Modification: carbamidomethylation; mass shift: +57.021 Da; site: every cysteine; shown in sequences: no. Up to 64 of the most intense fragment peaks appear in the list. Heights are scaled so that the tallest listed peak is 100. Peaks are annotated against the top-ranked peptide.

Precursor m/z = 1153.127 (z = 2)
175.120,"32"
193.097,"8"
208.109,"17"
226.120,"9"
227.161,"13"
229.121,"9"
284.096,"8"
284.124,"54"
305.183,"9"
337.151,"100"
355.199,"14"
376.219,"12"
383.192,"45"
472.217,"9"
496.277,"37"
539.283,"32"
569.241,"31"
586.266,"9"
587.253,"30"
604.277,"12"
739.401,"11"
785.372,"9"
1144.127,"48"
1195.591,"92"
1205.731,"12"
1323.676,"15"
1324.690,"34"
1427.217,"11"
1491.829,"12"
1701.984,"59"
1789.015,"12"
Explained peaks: 305.183 [y3 +GTK], 376.219 [y4 +A], 539.283 [y5 +Y], 1205.731 [y11], 1491.829 [y14 +TNA], 1701.984 [y16 +PL], 1789.015 [y17 +S], 226.120 [b2 +QP], 604.277 [b5 +QYS], 208.109 [b2-H2O], 337.151 [b3-NH3], 586.266 [b5-H2O], 587.253 [b5-NH3], 1144.127 [precursor-H2O²⁺]
Assignment: QPQYSPLTNAEIVIVIYAGTK
How sure: highly likely
Calculated monoisotopic mass: 2304.2365 Da; Cleavages seen: 8 of 20; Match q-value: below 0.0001; Species: Paracoccus denitrificans; Observed mass: 2304.239 Da; Stretches of unproven order: Q1-P2, Q3-Y4, P6-L7, T8-A10, E11-I16, G19-K21

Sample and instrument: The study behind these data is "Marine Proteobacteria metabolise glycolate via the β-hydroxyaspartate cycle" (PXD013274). Material from Paracoccus denitrificans PD1222 was analysed. Sample details: strain: PD1222; material: cells; time: mid-exponential phase; extract: SDS lysate, tryptic peptides (SP3). Proteins were digested with trypsin. The mass spectrometer was Q Exactive.